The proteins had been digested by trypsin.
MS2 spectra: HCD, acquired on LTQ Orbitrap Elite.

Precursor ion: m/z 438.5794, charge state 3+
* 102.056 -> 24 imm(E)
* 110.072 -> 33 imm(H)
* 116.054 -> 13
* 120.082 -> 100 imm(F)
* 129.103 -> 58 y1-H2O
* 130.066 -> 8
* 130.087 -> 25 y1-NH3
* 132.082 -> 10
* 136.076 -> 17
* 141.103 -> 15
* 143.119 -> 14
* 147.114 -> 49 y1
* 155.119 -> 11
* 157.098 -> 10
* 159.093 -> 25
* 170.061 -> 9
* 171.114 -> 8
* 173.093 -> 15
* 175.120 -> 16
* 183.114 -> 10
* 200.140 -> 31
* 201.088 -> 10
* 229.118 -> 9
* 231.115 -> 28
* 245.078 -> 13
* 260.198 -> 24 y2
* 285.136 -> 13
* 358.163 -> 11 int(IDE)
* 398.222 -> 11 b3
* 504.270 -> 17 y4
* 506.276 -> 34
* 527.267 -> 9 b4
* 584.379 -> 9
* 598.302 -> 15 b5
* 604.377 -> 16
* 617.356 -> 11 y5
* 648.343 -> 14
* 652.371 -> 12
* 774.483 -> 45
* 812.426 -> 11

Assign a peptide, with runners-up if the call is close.
LFHEAVIDEIK (prob. 99%)

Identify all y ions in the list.
y1, y2, y4 and y5.

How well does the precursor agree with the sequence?
The mass error is +10.4 ppm, as the calculated m/z is 438.5748.

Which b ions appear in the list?
b3, b4 and b5.